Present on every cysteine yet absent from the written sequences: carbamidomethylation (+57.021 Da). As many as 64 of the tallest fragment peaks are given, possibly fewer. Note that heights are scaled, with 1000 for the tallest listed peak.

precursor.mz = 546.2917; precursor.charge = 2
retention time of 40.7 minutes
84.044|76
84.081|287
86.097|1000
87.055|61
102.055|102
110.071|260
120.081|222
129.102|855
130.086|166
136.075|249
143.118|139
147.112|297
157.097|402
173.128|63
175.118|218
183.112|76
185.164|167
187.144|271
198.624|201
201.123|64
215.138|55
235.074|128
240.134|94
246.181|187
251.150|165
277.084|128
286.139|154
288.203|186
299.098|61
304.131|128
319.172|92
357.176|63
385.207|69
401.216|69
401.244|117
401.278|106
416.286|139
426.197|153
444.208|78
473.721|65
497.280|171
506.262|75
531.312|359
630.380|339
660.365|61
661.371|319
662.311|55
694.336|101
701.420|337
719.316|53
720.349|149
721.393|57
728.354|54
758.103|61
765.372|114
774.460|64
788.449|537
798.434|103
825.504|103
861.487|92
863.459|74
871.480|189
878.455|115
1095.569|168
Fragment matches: 84.081 (immonium K-NH3); 129.102 (a2); 130.086 (y1-NH3); 147.112 (y1); 157.097 (b2); 240.134 (b3-CH4SO); 246.181 (y2); 286.139 (int AVD); 304.131 (b3); 357.176 (int AVDA); 385.207 (int VDAV); 416.286 (y4); 531.312 (y5); 630.380 (y6); 701.420 (y7); 788.449 (y8)
Interpretation: GVM(+15.99)SAVDAVVK - 0.99
Modified residues: oxidation on M3
Formula: C46H82N12O16S
Calculated monoisotopic mass: 1090.5692 Da
Precursor error: -0.4 ppm
Explained intensity: 40%
Bonds covered: 8 of 10
Precursor neutral mass: 1090.569 Da
Stretches of unproven order: G1-V2, A8-V9

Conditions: The material is from Schistosoma mansoni. Conditions of this sample: material: esophageal fragment of adult worm; time: adult, 45 days after mouse infection. The proteins underwent trypsin digestion. What were the spectra measured on? Q Exactive HF.